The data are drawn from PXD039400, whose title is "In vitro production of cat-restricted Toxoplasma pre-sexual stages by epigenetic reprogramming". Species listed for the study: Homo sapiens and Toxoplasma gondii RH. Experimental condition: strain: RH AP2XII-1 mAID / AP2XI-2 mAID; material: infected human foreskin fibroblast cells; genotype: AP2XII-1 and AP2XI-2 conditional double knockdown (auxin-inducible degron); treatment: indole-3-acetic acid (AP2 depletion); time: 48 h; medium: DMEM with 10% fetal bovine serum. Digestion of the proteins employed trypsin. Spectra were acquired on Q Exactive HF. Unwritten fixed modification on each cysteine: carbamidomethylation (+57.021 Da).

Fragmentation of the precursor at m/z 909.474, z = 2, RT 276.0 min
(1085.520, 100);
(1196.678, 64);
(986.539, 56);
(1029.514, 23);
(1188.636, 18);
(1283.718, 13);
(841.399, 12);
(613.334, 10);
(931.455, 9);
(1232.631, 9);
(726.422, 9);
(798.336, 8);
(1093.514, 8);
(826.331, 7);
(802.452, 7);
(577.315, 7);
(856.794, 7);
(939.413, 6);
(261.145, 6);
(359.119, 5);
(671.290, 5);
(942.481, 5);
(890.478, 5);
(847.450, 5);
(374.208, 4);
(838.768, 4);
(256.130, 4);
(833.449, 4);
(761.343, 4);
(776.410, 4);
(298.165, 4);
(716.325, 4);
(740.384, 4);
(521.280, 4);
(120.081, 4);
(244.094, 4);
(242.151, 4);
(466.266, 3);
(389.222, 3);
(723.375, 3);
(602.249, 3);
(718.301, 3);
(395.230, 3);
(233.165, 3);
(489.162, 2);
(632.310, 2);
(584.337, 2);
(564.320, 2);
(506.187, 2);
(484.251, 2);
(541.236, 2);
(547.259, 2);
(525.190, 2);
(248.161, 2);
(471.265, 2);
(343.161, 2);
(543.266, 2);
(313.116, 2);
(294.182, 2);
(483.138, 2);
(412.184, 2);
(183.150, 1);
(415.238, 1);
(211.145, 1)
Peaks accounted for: {"F immonium": 120.08, "y2": 248.16, "b3-18": 256.13, "b4-18": 343.16, "int LPY": 374.21, "y3": 395.23, "y4": 466.27, "int PLPY": 471.27, "int PYLF": 521.28, "y5": 613.33, "y6": 726.42, "y8": 986.54, "y10": 1196.68, "y11": 1283.72}
Call: SSVSSSSPLPYLFAFTK
Confidence in the match: very high, 99%
Modified residues: none
Formula: C85H128N18O26
Share of listed intensity explained: 35%
Bond coverage: 8 of 16
Protein match: Methyltransferase domain containing protein (BN1205_034570, B9QGC8)
Residues: 276-292
Organism: Toxoplasma gondii
Precursor neutral mass: 1816.933 Da